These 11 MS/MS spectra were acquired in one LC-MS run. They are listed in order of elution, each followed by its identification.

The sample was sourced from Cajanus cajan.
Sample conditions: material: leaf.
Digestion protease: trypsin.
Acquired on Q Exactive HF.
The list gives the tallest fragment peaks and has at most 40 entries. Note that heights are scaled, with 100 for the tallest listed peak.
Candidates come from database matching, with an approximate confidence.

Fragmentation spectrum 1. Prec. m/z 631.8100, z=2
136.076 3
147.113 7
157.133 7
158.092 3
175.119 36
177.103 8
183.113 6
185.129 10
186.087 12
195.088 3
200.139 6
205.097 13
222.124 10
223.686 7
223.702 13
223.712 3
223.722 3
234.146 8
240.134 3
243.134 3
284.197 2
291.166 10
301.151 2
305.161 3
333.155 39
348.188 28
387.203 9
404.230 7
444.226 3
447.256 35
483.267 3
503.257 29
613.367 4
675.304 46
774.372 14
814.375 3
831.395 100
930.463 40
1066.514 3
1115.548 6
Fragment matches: y(1)-NH3 = 158.092, y(1) = 175.119, a(2) = 177.103, int GQ = 186.087, b(2) = 205.097, a(3) = 305.161, b(3) = 333.155, y(4) = 503.257, y(6) = 675.304, y(7) = 774.372, y(8)-NH3 = 814.375, y(8) = 831.395, y(9) = 930.463, y(11) = 1115.548
Best candidate: FGQVGVGDNVDR
Confidence: 0.99
Theoretical neutral mass: 1261.6051 Da | Intensity explained: 64% | Taxon: Cajanus cajan | Measured neutral mass: 1261.605 Da | Order not fixed by the main ion series: G7-D8, N9-D11

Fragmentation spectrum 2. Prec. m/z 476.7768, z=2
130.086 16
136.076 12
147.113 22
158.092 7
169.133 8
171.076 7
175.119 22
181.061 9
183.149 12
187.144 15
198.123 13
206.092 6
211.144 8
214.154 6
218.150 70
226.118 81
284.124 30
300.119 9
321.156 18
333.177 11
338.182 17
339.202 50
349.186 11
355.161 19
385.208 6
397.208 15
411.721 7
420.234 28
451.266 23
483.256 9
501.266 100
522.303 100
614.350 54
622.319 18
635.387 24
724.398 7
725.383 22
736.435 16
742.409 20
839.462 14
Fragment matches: y(1)-NH3 = 130.086, y(1) = 147.113, a(2) = 183.149, int PQ-CO = 198.123, b(2) = 211.144, y(2) = 218.150, int PQ = 226.118, int PAD = 284.124, y(3) = 333.177, b(3) = 339.202, int PADA = 355.161, int LPAD = 397.208, y(8)-NH3^2+ = 411.721, y(8)^2+ = 420.234, y(5)-H2O = 483.256, y(5) = 501.266, y(6) = 614.350, int PQLPAD = 622.319, y(7)-H2O = 724.398, y(7)-NH3 = 725.383, y(7) = 742.409, y(8) = 839.462
Best candidate: IPQLPADAK
Confidence: 0.99
Theoretical neutral mass: 951.5389 Da | Intensity explained: 66% | Taxon: Cajanus cajan | Measured neutral mass: 951.539 Da | Order not fixed by the main ion series: P5-A6

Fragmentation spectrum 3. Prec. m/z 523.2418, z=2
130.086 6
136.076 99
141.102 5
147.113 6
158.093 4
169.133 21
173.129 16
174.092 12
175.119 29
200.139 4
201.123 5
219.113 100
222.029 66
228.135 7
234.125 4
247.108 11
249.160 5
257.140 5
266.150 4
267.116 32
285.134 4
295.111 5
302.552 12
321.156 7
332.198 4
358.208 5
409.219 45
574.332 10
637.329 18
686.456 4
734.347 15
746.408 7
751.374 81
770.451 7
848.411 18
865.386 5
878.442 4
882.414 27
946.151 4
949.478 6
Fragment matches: immonium Y = 136.076, y(1)-NH3 = 158.093, y(1) = 175.119, int NL-CO = 200.139, int NL = 228.135, a(2) = 267.116, b(2) = 295.111, y(2)-NH3 = 321.156, y(3) = 409.219, y(5) = 637.329, y(6)-NH3 = 734.347, y(6) = 751.374, y(7)-NH3 = 865.386, y(7) = 882.414
Best candidate: YMNLDAYR
Confidence: 0.99
Theoretical neutral mass: 1044.4699 Da | Intensity explained: 52% | Measured neutral mass: 1044.469 Da | Order not fixed by the main ion series: L4-D5, A6-Y7

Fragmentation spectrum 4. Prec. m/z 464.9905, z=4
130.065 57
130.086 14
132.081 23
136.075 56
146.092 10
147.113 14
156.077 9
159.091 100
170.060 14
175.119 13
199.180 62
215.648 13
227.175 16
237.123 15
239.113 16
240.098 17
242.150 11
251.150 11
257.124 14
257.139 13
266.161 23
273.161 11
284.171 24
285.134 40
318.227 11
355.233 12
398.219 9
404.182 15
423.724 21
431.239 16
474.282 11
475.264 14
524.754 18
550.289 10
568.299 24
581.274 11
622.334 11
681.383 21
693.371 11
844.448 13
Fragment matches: y(1)-NH3 = 130.086, immonium Y = 136.075, y(1) = 147.113, immonium W = 159.091, a(2) = 199.180, b(2) = 227.175, int IQ = 242.150, int LH = 251.150, int QQ = 257.124, int HF-CO = 257.139, y(2)-H2O = 266.161, y(2) = 284.171, int HF = 285.134, b(3) = 355.233, int LHF = 398.219, y(3) = 431.239, y(4)-H2O = 550.289, y(4) = 568.299, y(5) = 681.383, y(6) = 844.448
Best candidate: LIQQWNETYLHFHK
Confidence: 0.99
Theoretical neutral mass: 1855.9370 Da | Intensity explained: 61% | Taxon: Cajanus cajan | Measured neutral mass: 1855.933 Da | Order not fixed by the main ion series: Q4-T8

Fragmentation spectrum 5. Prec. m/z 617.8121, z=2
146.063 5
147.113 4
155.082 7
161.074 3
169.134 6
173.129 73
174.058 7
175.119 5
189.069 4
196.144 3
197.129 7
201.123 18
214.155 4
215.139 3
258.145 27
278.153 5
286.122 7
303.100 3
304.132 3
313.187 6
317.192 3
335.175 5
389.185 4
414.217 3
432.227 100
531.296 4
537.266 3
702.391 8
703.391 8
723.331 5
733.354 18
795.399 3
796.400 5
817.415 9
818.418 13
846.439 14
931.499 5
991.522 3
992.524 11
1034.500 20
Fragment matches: y(1) = 147.113, int PG = 155.082, int GM-CO = 161.074, int VP-CO = 169.134, a(2) = 173.129, int GM = 189.069, int VP = 197.129, b(2) = 201.123, b(3) = 258.145, y(2) = 278.153, int PGM = 286.122, y(3) = 335.175, b(4) = 389.185, y(4)-H2O = 414.217, y(4) = 432.227, y(5) = 531.296, y(7) = 733.354, y(8) = 846.439, y(10) = 1034.500
Best candidate: SIGMIDSVPGMK
Confidence: 0.99
Theoretical neutral mass: 1233.6097 Da | Intensity explained: 74% | Taxon: Cajanus cajan | Measured neutral mass: 1233.610 Da | Order not fixed by the main ion series: S1-I2, D6-S7

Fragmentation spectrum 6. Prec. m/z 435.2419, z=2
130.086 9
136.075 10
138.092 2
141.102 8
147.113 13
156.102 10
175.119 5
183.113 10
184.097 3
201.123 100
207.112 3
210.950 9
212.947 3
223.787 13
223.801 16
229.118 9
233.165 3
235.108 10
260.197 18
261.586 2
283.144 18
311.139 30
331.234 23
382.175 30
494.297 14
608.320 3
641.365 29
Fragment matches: y(1)-NH3 = 130.086, immonium Y = 136.075, y(1) = 147.113, a(2) = 201.123, int YA-CO = 207.112, b(2) = 229.118, int YA = 235.108, y(2) = 260.197, int FY-CO = 283.144, int FY = 311.139, y(3) = 331.234, int FYA = 382.175, y(4) = 494.297, y(5) = 641.365
Best candidate: DLFYALK
Confidence: 0.99
Theoretical neutral mass: 868.4695 Da | Intensity explained: 78% | Measured neutral mass: 868.469 Da | Order not fixed by the main ion series: D1-L2

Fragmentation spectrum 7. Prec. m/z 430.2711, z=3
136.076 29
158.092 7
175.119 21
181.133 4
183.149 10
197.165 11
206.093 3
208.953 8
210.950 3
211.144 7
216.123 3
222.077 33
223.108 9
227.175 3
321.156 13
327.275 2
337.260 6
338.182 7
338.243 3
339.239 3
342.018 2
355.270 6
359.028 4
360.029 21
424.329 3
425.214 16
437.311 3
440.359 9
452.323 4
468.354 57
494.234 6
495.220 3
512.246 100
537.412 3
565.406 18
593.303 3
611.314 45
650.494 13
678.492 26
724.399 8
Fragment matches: immonium Y = 136.076, y(1)-NH3 = 158.092, y(1) = 175.119, int LP-CO = 183.149, int LP = 211.144, int LL = 227.175, y(2)-NH3 = 321.156, a(3) = 327.275, b(3)-H2O = 337.260, y(2) = 338.182, b(3)-NH3 = 338.243, b(3) = 355.270, y(3) = 425.214, int LLLP = 437.311, a(4) = 440.359, b(4) = 468.354, y(4)-H2O = 494.234, y(4)-NH3 = 495.220, y(4) = 512.246, a(5) = 537.412, b(5) = 565.406, y(5)-H2O = 593.303, y(5) = 611.314, a(6) = 650.494, b(6) = 678.492, y(6) = 724.399
Best candidate: KLLLPLVSSYR
Confidence: 0.99
Theoretical neutral mass: 1287.7915 Da | Intensity explained: 79% | Taxon: Cajanus cajan | Measured neutral mass: 1287.791 Da | Order not fixed by the main ion series: K1-L3

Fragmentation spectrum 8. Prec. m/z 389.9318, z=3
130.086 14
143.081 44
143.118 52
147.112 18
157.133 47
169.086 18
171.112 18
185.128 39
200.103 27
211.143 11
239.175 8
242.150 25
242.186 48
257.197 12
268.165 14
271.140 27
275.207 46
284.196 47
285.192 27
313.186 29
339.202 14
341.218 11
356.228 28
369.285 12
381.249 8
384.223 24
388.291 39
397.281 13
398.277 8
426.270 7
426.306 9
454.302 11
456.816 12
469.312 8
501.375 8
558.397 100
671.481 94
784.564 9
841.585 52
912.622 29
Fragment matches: y(1)-NH3 = 130.086, int AA = 143.081, int GI-CO = 143.118, y(1) = 147.112, a(2) = 157.133, int GI = 171.112, b(2) = 185.128, int AAG = 200.103, int AGI = 242.150, int LK = 242.186, y(2)-H2O = 257.197, int AAAG = 271.140, y(2) = 275.207, int GIL = 284.196, int AAGI = 313.186, int GILG = 341.218, a(5) = 356.228, b(5) = 384.223, y(3) = 388.291, int ILGI = 397.281, y(9)^2+ = 456.816, y(4) = 501.375, y(5) = 558.397, y(6) = 671.481, y(7) = 784.564, y(8) = 841.585, y(9) = 912.622
Best candidate: LAAAGILGILKK
Confidence: 0.99
Theoretical neutral mass: 1166.7751 Da | Intensity explained: 85% | Taxon: Cajanus cajan | Measured neutral mass: 1166.774 Da | Order not fixed by the main ion series: L1-A2

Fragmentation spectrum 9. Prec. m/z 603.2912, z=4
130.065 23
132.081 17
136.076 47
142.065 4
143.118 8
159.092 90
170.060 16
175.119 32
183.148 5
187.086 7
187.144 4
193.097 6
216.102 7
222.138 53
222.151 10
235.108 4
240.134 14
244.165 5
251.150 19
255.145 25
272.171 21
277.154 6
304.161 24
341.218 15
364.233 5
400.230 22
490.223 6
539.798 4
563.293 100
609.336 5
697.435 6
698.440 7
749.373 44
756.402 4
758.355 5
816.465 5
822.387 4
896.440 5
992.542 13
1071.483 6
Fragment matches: immonium Y = 136.076, immonium W = 159.092, y(1) = 175.119, y(2)-NH3 = 255.145, y(2) = 272.171, y(3) = 400.230, y(4) = 563.293, y(5) = 749.373, b(7) = 822.387, y(6) = 896.440
Best candidate: WEKPGHSPLFGYDFWYQPR
Confidence: 0.90
Theoretical neutral mass: 2409.1331 Da | Intensity explained: 56% | Measured neutral mass: 2409.136 Da | Order not fixed by the main ion series: W1-S7, P8-D13

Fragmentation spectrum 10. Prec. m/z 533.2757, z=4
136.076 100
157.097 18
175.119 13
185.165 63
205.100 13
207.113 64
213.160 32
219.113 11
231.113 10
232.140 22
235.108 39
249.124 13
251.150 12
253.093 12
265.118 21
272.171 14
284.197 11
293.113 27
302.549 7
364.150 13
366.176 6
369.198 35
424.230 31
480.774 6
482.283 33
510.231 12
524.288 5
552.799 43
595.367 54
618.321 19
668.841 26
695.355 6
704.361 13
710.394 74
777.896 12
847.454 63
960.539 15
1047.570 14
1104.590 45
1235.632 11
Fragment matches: immonium Y = 136.076, y(1) = 175.119, a(2) = 185.165, int AY-CO = 207.113, b(2) = 213.160, int FA = 219.113, y(2) = 232.140, int AY = 235.108, int LH = 251.150, int HD = 253.093, int YE-CO = 265.118, b(3) = 284.197, int YE = 293.113, int AYE = 364.150, int LHD = 366.176, y(3) = 369.198, y(7)^2+ = 424.230, y(8)^2+ = 480.774, y(4) = 482.283, y(9)^2+ = 524.288, y(10)^2+ = 552.799, y(5) = 595.367, y(11)^2+ = 618.321, y(12)^2+ = 668.841, y(13)-H2O^2+ = 695.355, y(13)^2+ = 704.361, y(6) = 710.394, y(14)^2+ = 777.896, y(7) = 847.454, y(8) = 960.539, y(9) = 1047.570, y(10) = 1104.590, y(11) = 1235.632
Best candidate: VLAYEFATMGSLHDILHGR
Confidence: 0.99
Theoretical neutral mass: 2129.0728 Da | Intensity explained: 92% | Taxon: Cajanus cajan | Measured neutral mass: 2129.074 Da | Order not fixed by the main ion series: V1-L2, Y4-E5

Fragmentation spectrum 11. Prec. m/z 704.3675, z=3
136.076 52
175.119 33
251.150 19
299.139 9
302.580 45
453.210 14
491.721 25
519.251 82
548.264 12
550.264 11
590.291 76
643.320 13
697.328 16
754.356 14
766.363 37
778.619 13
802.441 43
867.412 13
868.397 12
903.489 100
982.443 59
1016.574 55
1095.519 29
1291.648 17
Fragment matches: y(1) = 175.119, b(2) = 251.150, b(4) = 453.210, b(9)^2+ = 491.721, y(5) = 519.251, b(10)^2+ = 548.264, b(5) = 550.264, y(6) = 590.291, int PFGNNL = 643.320, b(6) = 697.328, b(7) = 754.356, y(8) = 802.441, b(8) = 868.397, y(9) = 903.489, b(9) = 982.443, y(10) = 1016.574, b(10) = 1095.519, b(12)-H2O = 1291.648
Best candidate: HLSDPFGNNLLTVIAGSAER
Confidence: 0.99
Theoretical neutral mass: 2110.0807 Da | Intensity explained: 79% | Measured neutral mass: 2110.081 Da | Order not fixed by the main ion series: H1-L2, S3-D4, V13-I14, G16-E19